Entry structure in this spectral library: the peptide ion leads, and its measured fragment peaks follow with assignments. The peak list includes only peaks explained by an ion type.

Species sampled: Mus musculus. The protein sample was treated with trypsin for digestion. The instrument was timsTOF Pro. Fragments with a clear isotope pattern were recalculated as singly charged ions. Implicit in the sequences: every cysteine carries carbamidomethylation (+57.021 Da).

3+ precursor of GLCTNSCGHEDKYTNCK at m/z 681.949
421.1811(68) <y3>
484.1625(182) <int. CGHE>
522.2261(149) <y4>
685.2919(179) <y5>
749.8204(318) <y12^2+>
806.8328(161) <y13^2+>
848.8393(274) <y14-NH3^2+>
928.4247(206) <y7>
1057.4628(84) <y8>
1713.6927(1000) <y14>
1856.6937(311) <y15-NH3>
1873.7281(936) <y15>
2043.8466(394) <prec>
Est. probability: 0.99

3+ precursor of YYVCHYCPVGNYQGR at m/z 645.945
299.1354(60) <a2>
327.1280(102) <b2>
360.1985(60) <y3>
426.2098(56) <b3>
445.7258(65) <y8^2+>
461.1612(80) <int. CHY>
523.2624(147) <y4>
677.3121(177) <y6-NH3>
694.3268(1000) <y6>
793.3846(54) <y7>
878.3597(69) <y14-NH3^2+>
890.4503(520) <y8>
1046.3865(280) <b7>
1050.4736(93) <y9>
1493.6224(71) <y12-NH3>
1510.6420(313) <y12>
1609.6899(295) <y13>
1772.7498(285) <y14>
Est. probability: 0.99